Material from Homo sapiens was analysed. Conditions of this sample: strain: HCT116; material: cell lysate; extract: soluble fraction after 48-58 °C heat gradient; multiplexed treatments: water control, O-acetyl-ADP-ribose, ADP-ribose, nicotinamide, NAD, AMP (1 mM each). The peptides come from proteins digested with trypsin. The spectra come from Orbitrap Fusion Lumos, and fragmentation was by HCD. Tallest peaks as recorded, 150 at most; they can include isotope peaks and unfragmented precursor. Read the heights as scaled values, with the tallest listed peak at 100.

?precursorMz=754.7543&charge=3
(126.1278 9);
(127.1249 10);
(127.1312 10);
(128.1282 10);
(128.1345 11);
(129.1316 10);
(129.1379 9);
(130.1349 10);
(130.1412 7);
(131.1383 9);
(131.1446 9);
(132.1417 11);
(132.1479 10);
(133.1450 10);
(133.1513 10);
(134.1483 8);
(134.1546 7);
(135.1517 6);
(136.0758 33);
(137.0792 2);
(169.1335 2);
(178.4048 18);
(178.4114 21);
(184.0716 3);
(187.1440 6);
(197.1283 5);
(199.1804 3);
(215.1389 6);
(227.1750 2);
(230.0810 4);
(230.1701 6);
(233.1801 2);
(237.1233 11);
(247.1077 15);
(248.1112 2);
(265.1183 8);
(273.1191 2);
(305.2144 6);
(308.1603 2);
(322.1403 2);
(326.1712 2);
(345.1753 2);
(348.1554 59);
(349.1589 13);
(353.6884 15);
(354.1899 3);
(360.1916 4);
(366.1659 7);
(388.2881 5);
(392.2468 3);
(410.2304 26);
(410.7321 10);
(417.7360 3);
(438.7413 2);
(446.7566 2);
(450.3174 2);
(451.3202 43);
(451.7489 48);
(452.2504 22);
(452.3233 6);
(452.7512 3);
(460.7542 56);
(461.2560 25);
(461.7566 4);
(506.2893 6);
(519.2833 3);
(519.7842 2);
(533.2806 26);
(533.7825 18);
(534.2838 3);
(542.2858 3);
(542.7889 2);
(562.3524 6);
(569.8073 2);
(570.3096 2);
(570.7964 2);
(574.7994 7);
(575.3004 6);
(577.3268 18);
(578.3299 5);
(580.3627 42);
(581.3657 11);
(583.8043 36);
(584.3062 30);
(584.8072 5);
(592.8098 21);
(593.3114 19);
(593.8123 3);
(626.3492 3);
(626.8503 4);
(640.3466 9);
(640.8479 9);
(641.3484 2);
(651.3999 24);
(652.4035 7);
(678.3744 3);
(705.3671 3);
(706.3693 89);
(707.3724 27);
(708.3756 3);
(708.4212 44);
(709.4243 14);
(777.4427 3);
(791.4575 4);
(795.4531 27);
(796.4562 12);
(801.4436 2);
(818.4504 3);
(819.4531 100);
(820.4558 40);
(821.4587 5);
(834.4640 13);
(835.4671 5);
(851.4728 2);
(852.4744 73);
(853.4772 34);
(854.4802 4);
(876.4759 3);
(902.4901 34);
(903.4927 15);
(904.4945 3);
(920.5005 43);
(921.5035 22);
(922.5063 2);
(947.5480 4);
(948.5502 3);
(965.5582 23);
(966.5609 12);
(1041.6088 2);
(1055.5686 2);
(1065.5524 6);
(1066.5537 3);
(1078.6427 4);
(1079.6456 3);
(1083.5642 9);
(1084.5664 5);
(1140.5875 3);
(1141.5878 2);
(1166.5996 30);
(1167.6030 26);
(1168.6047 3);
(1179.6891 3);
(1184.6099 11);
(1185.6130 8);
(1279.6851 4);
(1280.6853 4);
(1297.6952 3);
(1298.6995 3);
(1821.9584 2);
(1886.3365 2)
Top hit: [+304.2071]-SNAEITYTLLGSGAEK[+304.2071] - secure
Calculated mass: 2261.2400 Da; Error: +0.5 ppm; Backbone bonds with an ion: 15 of 15; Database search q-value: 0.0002; Organism: Homo sapiens
Labelled peaks: b5 at 819.4531 | b4 at 706.3693 | y6 at 852.4744 | internal TYT-H2O at 348.1554 | y4 at 708.4212 | y1 at 451.3202 | b6 at 920.5005 | y2 at 580.3627 | b5 isotope at 820.4558 | b6-H2O at 902.4901 | y6 isotope at 853.4772 | imm. Y at 136.0758 | b8-H2O at 1166.5996 | b4 isotope at 707.3724 | y5 at 795.4531 | b8-H2O isotope at 1167.6030 | y3 at 651.3999 | y7 at 965.5582 | b6 isotope at 921.5035 | b3 at 577.3268 | b6-H2O isotope at 903.4927 | internal TY-H2O at 247.1077 | y4 isotope at 709.4243 | internal TYT-H2O isotope at 349.1589 | y6-H2O at 834.4640 | y7 isotope at 966.5609 | y5 isotope at 796.4562 | reporter ion at 128.1345 | internal TY-CO at 237.1233 | reporter ion at 132.1417 | b8 at 1184.6099 | y2 isotope at 581.3657 | reporter ion at 129.1316 | reporter ion at 133.1450 | reporter ion at 127.1249 | reporter ion at 130.1349 | reporter ion at 127.1312 | reporter ion at 128.1282 | reporter ion at 133.1513 | reporter ion at 132.1479 | reporter ion at 131.1383 | reporter ion at 126.1278 | reporter ion at 131.1446 | reporter ion at 129.1379 | b7 at 1083.5642 | internal TY at 265.1183 | b8 isotope at 1185.6130 | reporter ion at 134.1483 | y3 isotope at 652.4035 | reporter ion at 130.1412 | reporter ion at 134.1546 | internal TYT at 366.1659 | y1 isotope at 452.3233 | b7-H2O at 1065.5524 | y2-H2O at 562.3524 | internal IT at 215.1389 | internal IT-CO at 187.1440 | b2 at 506.2893 | reporter ion at 135.1517 | tag ion at 305.2144 | b3 isotope at 578.3299 | y6-H2O isotope at 835.4671 | internal IT-H2O at 197.1283 | b7 isotope at 1084.5664 | b5 2nd isotope at 821.4587 | a5 at 791.4575 | b9-H2O at 1279.6851 | y6 2nd isotope at 854.4802 | y8 at 1078.6427 | b9-H2O isotope at 1280.6853 | y7-H2O at 947.5480 | b8-H2O 2nd isotope at 1168.6047 | b9 at 1297.6952 | b4 2nd isotope at 708.3756 | y5-H2O at 777.4427 | b9 isotope at 1298.6995 | b7-H2O isotope at 1066.5537 | y6-H2O++ at 417.7360 | a4 at 678.3744 | b6-H2O 2nd isotope at 904.4945 | y8 isotope at 1079.6456 | b1 at 392.2468 | internal LL-CO at 199.1804 | y9 at 1179.6891 | y7-H2O isotope at 948.5502 | imm. Y isotope at 137.0792 | a7 at 1055.5686 | internal TY-H2O isotope at 248.1112 | b6 2nd isotope at 922.5063 | b5-H2O at 801.4436 | internal GSGA at 273.1191 | internal LL at 227.1750